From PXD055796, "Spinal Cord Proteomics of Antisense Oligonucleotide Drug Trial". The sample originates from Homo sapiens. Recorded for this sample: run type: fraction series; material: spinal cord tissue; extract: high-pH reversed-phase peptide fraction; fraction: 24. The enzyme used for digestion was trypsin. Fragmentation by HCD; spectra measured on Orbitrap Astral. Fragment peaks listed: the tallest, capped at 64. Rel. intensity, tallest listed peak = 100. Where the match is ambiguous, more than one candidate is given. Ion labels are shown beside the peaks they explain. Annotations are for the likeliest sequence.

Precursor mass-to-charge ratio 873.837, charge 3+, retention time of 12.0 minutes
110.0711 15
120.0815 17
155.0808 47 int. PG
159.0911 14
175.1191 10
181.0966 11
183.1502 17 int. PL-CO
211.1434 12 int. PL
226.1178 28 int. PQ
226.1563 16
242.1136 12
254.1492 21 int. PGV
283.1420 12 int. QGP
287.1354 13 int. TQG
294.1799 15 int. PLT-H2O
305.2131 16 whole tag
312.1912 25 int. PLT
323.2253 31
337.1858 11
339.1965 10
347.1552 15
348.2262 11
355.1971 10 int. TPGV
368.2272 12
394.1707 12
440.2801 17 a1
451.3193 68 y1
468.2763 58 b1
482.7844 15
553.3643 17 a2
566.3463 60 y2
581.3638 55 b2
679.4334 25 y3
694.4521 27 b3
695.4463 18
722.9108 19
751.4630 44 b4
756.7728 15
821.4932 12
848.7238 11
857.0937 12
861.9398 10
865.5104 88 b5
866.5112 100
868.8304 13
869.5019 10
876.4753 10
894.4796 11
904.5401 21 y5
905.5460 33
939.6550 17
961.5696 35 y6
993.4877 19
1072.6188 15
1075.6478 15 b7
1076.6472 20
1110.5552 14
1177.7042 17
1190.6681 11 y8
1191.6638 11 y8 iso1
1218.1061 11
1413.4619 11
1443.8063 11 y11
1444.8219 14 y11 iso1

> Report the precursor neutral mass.
First m/z − 1.00728, then × 3: 2618.489 Da.

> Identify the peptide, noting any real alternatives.
[+304.2071]-YILGNPLTPGVTQGPQIDK[+304.2071]
Conf.: very high

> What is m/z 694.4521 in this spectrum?
m/z: 694.4521 | Ion: b3 | Description: the first 3 residues (YIL), charge 1+

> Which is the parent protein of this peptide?
Aldehyde dehydrogenase 1A1 (ALDH1A1, P00352), residues 330 to 348.

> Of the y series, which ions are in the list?
y1, y2, y3, y5, y6, y8 and y11.

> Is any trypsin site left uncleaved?
Missed cleavages: none.